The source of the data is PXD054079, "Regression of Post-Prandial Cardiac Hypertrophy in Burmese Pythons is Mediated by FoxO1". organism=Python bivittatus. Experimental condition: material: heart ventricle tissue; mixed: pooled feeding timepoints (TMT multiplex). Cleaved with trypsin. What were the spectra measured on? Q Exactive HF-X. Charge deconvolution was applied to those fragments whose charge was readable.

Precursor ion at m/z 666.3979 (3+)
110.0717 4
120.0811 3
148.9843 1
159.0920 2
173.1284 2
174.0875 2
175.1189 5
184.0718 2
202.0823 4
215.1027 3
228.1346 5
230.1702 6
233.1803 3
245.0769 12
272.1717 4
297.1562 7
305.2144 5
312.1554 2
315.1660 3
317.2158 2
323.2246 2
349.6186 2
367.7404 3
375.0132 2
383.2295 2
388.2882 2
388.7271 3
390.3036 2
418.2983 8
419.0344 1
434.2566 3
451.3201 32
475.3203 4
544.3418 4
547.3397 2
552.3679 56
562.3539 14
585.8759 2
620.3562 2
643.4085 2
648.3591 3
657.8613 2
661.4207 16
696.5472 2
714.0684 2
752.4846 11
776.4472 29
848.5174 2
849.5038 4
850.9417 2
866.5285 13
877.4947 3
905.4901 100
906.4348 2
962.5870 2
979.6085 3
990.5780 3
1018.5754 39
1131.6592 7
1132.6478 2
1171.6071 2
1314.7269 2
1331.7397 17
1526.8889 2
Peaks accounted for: 451.3201 = y1, 552.3679 = y2, 752.4846 = y4, 866.5285 = y5, 979.6085 = y6, 418.2983 = b1, 475.3203 = b2, 562.3539 = b3, 661.4207 = b4, 776.4472 = b5, 905.4901 = b6, 1018.5754 = b7, 1131.6592 = b8, 367.7404 = y4-H2O++, 848.5174 = y5-H2O, 849.5038 = y5-NH3, 962.5870 = y6-NH3, 544.3418 = b3-H2O, 643.4085 = b4-H2O, 1314.7269 = b10-H2O, 390.3036 = a1, 877.4947 = a6, 990.5780 = a7, 174.0875 = int NS-CO, 184.0718 = int NS-H2O, 202.0823 = int NS, 215.1027 = int VD, 228.1346 = int IN, 245.0769 = int DE, 297.1562 = int INS-H2O, 315.1660 = int INS, 305.2144 = cleaved tag
Proposed sequence: (tmtpro)-LGSVDEIINSLTK(tmtpro) (0.99)
Formula: C76[13C]14H155N17[15N]4O28
Matched intensity: 82%
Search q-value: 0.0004
Protein: Nucleoporin NUP188 (NUP188, A0A9F5IJ03)
Stretches of unproven order: S10-L11